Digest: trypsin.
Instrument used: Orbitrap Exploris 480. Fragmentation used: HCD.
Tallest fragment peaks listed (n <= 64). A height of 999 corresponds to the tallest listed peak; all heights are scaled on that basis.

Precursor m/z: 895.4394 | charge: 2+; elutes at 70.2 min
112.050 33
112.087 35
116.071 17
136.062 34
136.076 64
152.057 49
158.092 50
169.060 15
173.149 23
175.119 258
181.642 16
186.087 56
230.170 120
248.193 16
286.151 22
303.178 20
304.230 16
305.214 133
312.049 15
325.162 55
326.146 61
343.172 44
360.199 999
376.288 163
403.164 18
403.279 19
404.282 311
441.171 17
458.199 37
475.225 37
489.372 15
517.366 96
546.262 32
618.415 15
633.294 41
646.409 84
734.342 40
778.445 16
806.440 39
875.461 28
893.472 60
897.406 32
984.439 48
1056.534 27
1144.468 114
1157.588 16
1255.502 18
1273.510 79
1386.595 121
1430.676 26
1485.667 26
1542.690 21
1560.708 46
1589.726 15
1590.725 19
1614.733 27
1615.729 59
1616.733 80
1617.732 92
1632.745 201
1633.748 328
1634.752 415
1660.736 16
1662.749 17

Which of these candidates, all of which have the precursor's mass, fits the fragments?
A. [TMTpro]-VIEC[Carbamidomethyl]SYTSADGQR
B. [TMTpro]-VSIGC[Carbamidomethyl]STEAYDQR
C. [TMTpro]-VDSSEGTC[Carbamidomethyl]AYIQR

Which one? A, [TMTpro]-VIEC[Carbamidomethyl]SYTSADGQR. Ion matches (b and y): 20 for A, 5 for B and 5 for C.

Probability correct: 99%
Fragment assignments: 112.087 is immonium R-NH3, 136.076 is immonium Y, 158.092 is y1-NH3, 175.119 is y1, 186.087 is internal GQ, 286.151 is y2-NH3, 303.178 is y2, 305.214 is cleaved tag, 343.172 is y3-NH3, 360.199 is y3, 376.288 is a1, 403.164 is internal IEC[Carbamidomethyl], 404.282 is b1, 458.199 is y4-NH3, 475.225 is y4, 489.372 is a2, 517.366 is b2, 546.262 is y5, 618.415 is a3, 633.294 is y6, 646.409 is b3, 734.342 is y7, 778.445 is a4, 806.440 is b4, 875.461 is b5-H2O, 893.472 is b5, 897.406 is y8, 984.439 is y9, 1056.534 is b6, 1144.468 is y10, 1157.588 is b7, 1255.502 is y11-H2O, 1273.510 is y11, 1386.595 is y12, 1430.676 is b10